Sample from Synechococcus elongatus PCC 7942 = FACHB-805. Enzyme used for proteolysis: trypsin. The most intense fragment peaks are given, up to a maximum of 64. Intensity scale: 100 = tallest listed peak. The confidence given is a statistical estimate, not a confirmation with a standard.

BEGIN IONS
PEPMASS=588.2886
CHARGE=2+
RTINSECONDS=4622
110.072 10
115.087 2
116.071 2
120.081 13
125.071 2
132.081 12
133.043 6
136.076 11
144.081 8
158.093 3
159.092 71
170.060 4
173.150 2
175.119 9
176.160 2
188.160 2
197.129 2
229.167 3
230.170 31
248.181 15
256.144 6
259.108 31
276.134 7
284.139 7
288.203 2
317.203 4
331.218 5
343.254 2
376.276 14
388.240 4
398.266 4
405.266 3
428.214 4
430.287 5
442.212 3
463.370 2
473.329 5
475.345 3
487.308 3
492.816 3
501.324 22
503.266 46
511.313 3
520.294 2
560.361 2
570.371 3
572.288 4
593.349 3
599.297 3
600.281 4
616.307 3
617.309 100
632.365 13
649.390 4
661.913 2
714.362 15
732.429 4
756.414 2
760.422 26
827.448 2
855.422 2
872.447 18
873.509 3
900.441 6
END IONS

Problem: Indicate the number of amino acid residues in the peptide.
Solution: Its length is 8 residues.

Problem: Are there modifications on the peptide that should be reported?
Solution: Yes, it bears a TMT 6/10/11-plex tag on the N-terminus.

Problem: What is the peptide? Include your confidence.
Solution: (tmt)-TGDNPWWA
Confidence: firm

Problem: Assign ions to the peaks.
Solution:
159.092: imm W
230.170: tag ion
256.144: int. PW-CO
276.134: y2
284.139: int. PW
331.218: b1
388.240: b2
503.266: b3
599.297: b4-H2O
600.281: b4-NH3
617.309: b4
714.362: b5
872.447: a6
900.441: b6

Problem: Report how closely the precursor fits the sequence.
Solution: The calculated value is m/z 588.2878, and the resulting error is +1.4 ppm.

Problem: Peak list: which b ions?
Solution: b1, b2, b3, b4, b5 and b6.

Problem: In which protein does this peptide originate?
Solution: Cytochrome b6-f complex iron-sulfur subunit (petC, Q31NV7), residues 172 to 179.